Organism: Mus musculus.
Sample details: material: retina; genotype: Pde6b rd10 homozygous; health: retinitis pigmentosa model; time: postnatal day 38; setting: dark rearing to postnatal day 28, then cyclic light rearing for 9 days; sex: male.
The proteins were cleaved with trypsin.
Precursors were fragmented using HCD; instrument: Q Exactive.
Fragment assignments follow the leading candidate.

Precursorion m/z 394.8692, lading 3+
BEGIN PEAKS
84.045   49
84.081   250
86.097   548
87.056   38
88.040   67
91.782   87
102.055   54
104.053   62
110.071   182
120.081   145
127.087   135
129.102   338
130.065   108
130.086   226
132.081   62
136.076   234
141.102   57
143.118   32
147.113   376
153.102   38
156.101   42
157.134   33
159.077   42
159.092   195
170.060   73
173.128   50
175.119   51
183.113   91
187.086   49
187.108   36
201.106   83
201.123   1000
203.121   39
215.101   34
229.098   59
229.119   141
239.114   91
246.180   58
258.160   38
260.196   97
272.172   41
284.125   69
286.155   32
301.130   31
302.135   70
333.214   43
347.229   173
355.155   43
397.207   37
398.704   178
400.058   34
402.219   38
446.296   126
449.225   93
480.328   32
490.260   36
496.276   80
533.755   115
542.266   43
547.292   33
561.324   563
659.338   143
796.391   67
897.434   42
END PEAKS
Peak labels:
147.113,y1 +K
246.180,y2 +V
333.214,y3 +S
496.276,y4 +Y
659.338,y5 +Y
796.391,y6 +H
398.704,y6^2+
897.434,y7 +T
449.225,y7^2+
542.266,y8^2+ +W
286.155,b2 +VW
129.102,y1-H2O
130.086,y1-NH3
533.755,y8-NH3^2+
258.160,a2
84.081,immonium K-NH3
110.071,immonium H
136.076,immonium Y
159.092,immonium W
Best hit: VWTHYYSVK, near certain
Elemental formula: C58H79N13O14
Monoisotopic mass: 1181.5869 Da
Mass error: -1.0 ppm
Share of listed intensity explained: 36%
Protein: 5,6-dihydroxyindole-2-carboxylic acid oxidase (Tyrp1, P07147)
Measured neutral mass: 1181.586 Da
Specificity: one end was not made by the enzyme
Order taken from the database: none